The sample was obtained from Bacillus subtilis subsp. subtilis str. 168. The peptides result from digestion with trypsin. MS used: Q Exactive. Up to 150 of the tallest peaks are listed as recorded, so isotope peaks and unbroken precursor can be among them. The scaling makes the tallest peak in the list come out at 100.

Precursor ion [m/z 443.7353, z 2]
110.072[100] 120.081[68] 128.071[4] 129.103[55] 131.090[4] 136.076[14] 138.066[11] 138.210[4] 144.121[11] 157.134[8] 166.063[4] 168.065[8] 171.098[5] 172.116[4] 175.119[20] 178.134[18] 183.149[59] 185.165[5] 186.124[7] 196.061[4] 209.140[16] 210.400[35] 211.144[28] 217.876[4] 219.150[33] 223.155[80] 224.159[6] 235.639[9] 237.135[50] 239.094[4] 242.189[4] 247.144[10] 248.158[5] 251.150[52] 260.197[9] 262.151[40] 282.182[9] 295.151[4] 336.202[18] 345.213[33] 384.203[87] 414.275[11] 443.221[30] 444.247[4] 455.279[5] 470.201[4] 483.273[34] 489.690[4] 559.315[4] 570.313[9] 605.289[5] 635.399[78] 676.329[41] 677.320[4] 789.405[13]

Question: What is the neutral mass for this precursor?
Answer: 885.456 Da [(m/z − 1.00728) × 2].

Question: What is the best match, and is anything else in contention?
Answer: PLAVEDSR [0.98]

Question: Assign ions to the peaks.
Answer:
- 175.119: y1
- 262.151: y2
- 605.289: y5
- 676.329: y6
- 789.405: y7
- 211.144: b2
- 282.182: b3
- 183.149: a2

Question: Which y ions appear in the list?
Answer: y1, y2, y5, y6 and y7.

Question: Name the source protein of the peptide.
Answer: Polyamine aminopropyltransferase (speE, P70998), residues 240 to 247.